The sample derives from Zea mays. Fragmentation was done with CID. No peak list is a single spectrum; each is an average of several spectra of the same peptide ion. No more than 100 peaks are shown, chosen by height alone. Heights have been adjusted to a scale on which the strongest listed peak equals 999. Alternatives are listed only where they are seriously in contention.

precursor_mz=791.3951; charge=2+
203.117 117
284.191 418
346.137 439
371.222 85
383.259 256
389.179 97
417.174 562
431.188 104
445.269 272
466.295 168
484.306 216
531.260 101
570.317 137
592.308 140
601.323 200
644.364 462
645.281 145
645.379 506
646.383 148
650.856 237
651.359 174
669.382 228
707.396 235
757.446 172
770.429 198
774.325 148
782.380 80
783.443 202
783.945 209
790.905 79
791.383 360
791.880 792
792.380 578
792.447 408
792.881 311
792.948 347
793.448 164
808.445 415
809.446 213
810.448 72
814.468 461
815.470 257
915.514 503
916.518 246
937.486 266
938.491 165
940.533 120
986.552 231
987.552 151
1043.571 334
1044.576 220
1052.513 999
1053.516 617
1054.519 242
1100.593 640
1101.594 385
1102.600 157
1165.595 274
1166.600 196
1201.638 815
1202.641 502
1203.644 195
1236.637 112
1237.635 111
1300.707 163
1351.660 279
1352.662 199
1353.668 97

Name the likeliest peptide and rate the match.
MVDAIDEYSIGQLK
How sure: 0.99
Other contenders: none

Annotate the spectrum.
1052.513 [y9] | 1053.516 [y9 13C] | 417.174 [b4] | 645.379 [y6] | 346.137 [b3] | 808.445 [y7] | 791.383 [precursor²⁺] | 1351.660 [y12] | 1165.595 [y10] | 445.269 [y4] | 937.486 [y8] | 1054.519 [y9 13C2] | 809.446 [y7 13C] | 1352.662 [y12 13C] | 1166.600 [y10 13C] | 938.491 [y8 13C] | 646.383 [y6 13C] | 774.325 [b7] | 645.281 [b6] | 203.117 [a2] | 1236.637 [y11] | 1237.635 [y11 13C] | 389.179 [a4] | 1353.668 [y12 13C2] | 371.222 [y3-NH3] | 782.380 [precursor-H2O²⁺] | 810.448 [y7 13C2]

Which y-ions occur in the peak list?
y4, y6, y7, y8, y9, y10, y11 and y12.